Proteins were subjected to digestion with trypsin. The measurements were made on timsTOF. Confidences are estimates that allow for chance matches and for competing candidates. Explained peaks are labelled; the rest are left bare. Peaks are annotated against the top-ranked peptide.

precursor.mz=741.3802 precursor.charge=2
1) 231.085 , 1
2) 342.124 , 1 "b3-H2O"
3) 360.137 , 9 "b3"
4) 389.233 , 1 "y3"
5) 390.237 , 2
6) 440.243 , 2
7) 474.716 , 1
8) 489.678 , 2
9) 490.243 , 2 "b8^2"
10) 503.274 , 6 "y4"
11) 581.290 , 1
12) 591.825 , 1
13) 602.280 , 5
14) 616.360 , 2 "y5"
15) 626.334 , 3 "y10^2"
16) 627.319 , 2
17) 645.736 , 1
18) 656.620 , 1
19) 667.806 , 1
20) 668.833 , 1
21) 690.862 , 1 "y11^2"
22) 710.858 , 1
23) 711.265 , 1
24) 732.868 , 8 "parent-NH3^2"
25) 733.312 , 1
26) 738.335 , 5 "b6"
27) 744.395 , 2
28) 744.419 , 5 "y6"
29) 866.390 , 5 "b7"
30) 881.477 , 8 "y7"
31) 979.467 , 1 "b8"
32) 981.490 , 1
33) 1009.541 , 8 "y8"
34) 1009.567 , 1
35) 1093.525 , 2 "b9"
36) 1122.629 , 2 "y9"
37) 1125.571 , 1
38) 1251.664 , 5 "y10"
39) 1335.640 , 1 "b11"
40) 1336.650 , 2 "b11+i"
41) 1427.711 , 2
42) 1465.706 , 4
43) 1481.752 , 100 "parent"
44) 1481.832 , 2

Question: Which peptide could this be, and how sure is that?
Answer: TEELQHQLNLEK
How sure: confident
Runners-up: none in contention

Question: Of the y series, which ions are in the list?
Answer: y3, y4, y5, y6, y7, y8, y9, y10 and y11.

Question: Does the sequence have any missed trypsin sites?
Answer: Count: 0.

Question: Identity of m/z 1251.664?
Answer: Assignment for m/z 1251.664: y10, i.e. the last 10 residues (ELQHQLNLEK), charge 1+.